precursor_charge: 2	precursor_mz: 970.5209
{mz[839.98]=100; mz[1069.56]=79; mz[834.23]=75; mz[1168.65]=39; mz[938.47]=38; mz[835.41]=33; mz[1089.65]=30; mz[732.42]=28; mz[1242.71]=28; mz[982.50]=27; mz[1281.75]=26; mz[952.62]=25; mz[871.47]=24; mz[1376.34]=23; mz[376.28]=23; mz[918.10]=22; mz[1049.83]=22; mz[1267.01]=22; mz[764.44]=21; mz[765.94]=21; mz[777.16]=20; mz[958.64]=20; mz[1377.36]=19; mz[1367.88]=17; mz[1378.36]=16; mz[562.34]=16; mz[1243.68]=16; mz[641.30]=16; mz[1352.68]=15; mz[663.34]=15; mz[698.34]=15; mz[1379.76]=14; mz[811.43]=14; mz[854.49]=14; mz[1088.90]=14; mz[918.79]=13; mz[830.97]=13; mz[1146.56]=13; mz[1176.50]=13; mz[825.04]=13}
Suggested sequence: NFPQTALVSFATTGEK[+229.1629]
Estimated probability: 99%
Alternatives: n/a
Formula: C85[13C]4H139N20[15N]O27
Calculated mass: 1939.0254 Da
Precursor mass error: +1.0 ppm
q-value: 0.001
From protein: ER membrane protein complex subunit 1 (EMC1, Q8N766)
Location: 315-330
Measured neutral mass: 1939.027 Da
Order not shown by the fragments: N1-F2, P3-T5, F10-A11, G14-E15
Ion assignments:
y1 376.28
y3 562.34
b6-H2O 641.30
y4 663.34
y5 764.44
y14-H2O++ 830.97
y14++ 839.98
b8-NH3 854.49
b8 871.47
b9 958.64
y7 982.50
y8 1069.56
y9 1168.65
b11 1176.50
y10 1281.75
y11 1352.68

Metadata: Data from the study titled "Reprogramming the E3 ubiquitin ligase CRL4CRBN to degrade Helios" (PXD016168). Biological source: Homo sapiens. Sample details: run type: fraction series; strain: Jurkat; material: cells; health: T-cell acute lymphoblastic leukemia cell line; time: 4 hours; tmt channels: vehicle (DMSO) x3, ALV1 1 µM, ALV2 1 µM; fraction: 5. Digestion: trypsin. Fragmentation by CID; spectra measured on Orbitrap Fusion Lumos. Fragment tolerance: 0.5 m/z.